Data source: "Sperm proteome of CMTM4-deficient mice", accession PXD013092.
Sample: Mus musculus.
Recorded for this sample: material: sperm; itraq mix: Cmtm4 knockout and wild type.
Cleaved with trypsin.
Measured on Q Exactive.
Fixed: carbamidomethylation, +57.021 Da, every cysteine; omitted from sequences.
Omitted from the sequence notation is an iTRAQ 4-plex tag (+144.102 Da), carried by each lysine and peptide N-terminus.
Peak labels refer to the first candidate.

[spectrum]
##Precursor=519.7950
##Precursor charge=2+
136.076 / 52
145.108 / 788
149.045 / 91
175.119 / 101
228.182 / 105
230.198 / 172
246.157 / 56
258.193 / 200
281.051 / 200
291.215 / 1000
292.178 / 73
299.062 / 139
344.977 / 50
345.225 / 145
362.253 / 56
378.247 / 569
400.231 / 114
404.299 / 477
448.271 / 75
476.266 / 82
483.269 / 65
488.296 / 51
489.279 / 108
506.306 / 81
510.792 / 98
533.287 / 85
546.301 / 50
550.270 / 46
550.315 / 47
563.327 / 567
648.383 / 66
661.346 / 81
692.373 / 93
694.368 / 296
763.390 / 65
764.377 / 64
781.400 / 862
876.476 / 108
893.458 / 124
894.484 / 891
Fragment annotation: 291.215 = y(1) +K, 378.247 = y(2) +S, 506.306 = y(3) +Q, 563.327 = y(4) +G, 694.368 = y(5) +M, 781.400 = y(6) +S, 258.193 = b(1) +L, 345.225 = b(2) +S, 476.266 = b(3) +M, 533.287 = b(4) +G, 661.346 = b(5) +Q, 488.296 = y(3)-H2O, 489.279 = y(3)-NH3, 546.301 = y(4)-NH3, 763.390 = y(6)-H2O, 764.377 = y(6)-NH3, 230.198 = a(1), 448.271 = a(3), 510.792 = precursor-H2O(2+), 145.108 = tag ion
What it could be:
- LSMGQSK 0.99
Mods: only the fixed ones
Elemental formula: C38[13C]6H79N11[15N]2O13S
Calculated monoisotopic mass: 1037.5783 Da
Cleavages seen: 6 of 6
Organism: Mus musculus
Precursor neutral mass: 1037.575 Da